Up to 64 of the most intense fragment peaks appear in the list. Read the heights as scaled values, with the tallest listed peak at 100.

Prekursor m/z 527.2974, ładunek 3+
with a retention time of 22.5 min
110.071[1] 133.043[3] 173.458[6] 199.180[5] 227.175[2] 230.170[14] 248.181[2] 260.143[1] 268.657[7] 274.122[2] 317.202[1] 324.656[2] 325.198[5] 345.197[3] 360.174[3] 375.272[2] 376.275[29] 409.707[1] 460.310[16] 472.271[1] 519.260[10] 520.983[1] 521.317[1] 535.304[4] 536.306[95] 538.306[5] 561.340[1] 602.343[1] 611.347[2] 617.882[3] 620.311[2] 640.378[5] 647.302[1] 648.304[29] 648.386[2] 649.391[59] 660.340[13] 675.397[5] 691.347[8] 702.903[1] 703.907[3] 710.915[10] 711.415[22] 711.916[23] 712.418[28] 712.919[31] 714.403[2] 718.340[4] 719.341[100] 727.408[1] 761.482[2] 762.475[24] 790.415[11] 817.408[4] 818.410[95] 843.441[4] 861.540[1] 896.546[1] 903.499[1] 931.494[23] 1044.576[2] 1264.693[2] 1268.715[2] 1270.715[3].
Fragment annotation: 719.341 is b(5), 536.306 is y(2), 818.410 is b(6), 649.391 is y(3), 648.304 is b(4), 376.275 is y(1), 762.475 is y(4), 931.494 is b(7), 230.170 is tag ion, 790.415 is a(6), 519.260 is b(3), 691.347 is a(5), 268.657 is y(2)++, 199.180 is int. IL-CO, 325.198 is y(3)++, 133.043 is imm. C(cam), 227.175 is int. IL, 620.311 is a(4), 1044.576 is b(8), 274.122 is int. LC(cam), 317.202 is b(1), 903.499 is a(7), 861.540 is y(5), 260.143 is y(2)-NH3++
What it could be: {"(tmt)-SSDEAVILC(cam)K(tmt)": 0.99}
Calculated mass: 1578.8693 Da; Intensity explained: 70%; Bonds covered: 8 of 9; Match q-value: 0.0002; From protein: 26S proteasome non-ATPase regulatory subunit 13 (PSMD13, Q9UNM6); Position in protein: 106-115; Neutral mass: 1578.870 Da

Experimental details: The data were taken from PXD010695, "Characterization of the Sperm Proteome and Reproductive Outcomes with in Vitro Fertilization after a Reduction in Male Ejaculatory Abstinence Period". Species sampled: Homo sapiens. The study asks why semen from a short ejaculatory abstinence gives better sperm quality and IVF outcomes. Normal men gave a semen sample after 3–7 days of abstinence and a second one after 1–3 hours, and sperm proteomes and protein lysine modifications were compared between the two abstinence periods. Conditions of this sample: material: sperm from semen; clinical group: normal. The protein sample was treated with trypsin for digestion. Spectra were acquired by HCD fragmentation; the instrument was Orbitrap Fusion.